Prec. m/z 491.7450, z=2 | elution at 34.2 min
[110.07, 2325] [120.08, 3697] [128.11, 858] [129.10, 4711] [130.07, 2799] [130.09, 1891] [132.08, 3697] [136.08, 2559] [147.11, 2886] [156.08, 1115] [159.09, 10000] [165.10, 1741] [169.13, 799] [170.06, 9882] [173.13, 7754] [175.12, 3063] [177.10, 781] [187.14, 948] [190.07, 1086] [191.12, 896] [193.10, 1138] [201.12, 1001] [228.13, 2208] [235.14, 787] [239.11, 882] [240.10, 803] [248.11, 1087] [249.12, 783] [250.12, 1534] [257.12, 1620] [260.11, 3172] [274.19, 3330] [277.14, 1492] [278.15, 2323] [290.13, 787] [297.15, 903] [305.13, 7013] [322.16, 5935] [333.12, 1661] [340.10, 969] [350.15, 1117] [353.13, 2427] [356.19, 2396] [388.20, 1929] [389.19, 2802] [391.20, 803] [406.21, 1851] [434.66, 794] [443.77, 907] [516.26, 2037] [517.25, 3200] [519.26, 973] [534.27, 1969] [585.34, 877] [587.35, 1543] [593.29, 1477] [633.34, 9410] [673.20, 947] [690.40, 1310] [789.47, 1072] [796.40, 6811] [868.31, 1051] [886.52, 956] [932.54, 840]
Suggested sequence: WYVQQMK
Probability: 0.99
Theoretical neutral mass: 981.4742 Da; Precursor error: +1.2 ppm; Intensity explained: 43%; Protein: Zinc finger CCCH-type antiviral protein 1 (ZC3HAV1, Q7Z2W4); Protein positions: 689-695
Identified fragments:
* 159.09 = immonium W
* 633.34 = y5
* 796.40 = y6
* 322.16 = a2
* 129.10 = y1-H2O
* 517.25 = y4-NH3
* 147.11 = y1
* 389.19 = y3-NH3
* 136.08 = immonium Y
* 356.19 = VQQ internal
* 278.15 = y2
* 516.26 = y4-H2O
* 534.27 = y4
* 388.20 = y3-H2O
* 130.09 = y1-NH3
* 406.21 = y3
* 350.15 = b2
* 519.26 = YVQQ internal
* 391.20 = YVQ internal

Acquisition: Organism(s): Homo sapiens. MS2 fragmentation method: HCD.